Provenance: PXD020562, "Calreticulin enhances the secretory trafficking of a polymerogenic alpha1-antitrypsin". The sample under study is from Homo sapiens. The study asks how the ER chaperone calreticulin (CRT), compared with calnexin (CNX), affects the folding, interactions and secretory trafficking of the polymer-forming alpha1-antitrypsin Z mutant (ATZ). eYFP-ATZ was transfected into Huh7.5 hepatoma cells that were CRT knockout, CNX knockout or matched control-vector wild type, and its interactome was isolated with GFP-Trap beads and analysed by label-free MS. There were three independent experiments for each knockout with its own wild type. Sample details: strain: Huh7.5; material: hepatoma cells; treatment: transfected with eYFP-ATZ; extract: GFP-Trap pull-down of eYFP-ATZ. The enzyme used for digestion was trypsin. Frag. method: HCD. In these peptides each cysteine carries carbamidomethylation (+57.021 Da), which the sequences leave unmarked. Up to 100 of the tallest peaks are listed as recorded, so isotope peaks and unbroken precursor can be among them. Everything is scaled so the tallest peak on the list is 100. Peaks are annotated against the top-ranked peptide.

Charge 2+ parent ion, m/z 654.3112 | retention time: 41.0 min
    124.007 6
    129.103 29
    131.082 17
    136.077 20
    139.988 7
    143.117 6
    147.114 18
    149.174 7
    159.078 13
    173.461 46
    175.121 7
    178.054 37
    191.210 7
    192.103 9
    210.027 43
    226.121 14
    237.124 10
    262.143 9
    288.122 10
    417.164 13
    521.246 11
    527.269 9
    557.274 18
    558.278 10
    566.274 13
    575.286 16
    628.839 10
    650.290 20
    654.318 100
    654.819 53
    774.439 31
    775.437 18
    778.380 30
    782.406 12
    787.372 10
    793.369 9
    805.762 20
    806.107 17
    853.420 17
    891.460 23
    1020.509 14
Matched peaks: 147.114 y1 +K, 262.143 y2 +D, 521.246 y4 +MQ, 650.290 y5 +E, 778.380 y6 +K, 891.460 y7 +L, 1020.509 y8 +E, 575.286 y9^2 +E, 159.078 b2 +SA, 288.122 b3 +E, 417.164 b4 +E, 129.103 y1-18, 566.274 y9-18^2, 131.082 a2, 654.318 prec^2, 654.819 prec^2 isotope
Peptide call: SAEELKEMQDK
How sure: confident
Mods: none
Molecular formula: C53H90N14O22S
Calculated monoisotopic mass: 1306.6075 Da
Error: +0.3 ppm
Bonds covered: 8 of 10
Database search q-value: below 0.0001
Organism: Homo sapiens
Observed mass: 1306.608 Da
Order taken from the database: S1-A2, M8-Q9